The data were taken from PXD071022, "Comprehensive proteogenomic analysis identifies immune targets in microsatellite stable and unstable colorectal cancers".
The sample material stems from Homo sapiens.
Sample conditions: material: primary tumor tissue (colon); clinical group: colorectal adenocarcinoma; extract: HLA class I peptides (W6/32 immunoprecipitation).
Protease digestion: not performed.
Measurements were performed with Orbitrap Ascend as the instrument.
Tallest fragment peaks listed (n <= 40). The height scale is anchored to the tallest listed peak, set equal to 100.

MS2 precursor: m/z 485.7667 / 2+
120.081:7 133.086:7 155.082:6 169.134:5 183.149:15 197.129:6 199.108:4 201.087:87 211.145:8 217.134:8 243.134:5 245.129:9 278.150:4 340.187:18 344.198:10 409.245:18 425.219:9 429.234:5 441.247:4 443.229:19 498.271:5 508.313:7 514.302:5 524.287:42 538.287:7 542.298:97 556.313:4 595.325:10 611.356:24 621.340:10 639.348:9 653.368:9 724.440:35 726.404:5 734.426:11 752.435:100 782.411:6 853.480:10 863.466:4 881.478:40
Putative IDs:
#1 VPFPTPLEA, moderate
#2 PVFPTPLEA, very low
These differ by one swap of neighbours.
Fragment assignments for the first candidate: {"120.081": "imm. F", "169.134": "a2", "183.149": "internal PL-CO", "197.129": "b2", "199.108": "internal PT", "201.087": "y2-H2O", "211.145": "internal PL", "217.134": "internal PF-CO", "243.134": "internal LE", "245.129": "internal PF", "340.187": "internal PLE", "344.198": "b3", "409.245": "internal PTPL", "429.234": "y4", "441.247": "b4", "443.229": "internal PFPT", "514.302": "a5", "524.287": "b5-H2O", "538.287": "internal PTPLE", "542.298": "b5", "611.356": "a6", "621.340": "b6-H2O", "639.348": "b6", "653.368": "internal PFPTPL", "724.440": "a7", "734.426": "b7-H2O", "752.435": "b7", "853.480": "a8", "863.466": "b8-H2O", "881.478": "b8"}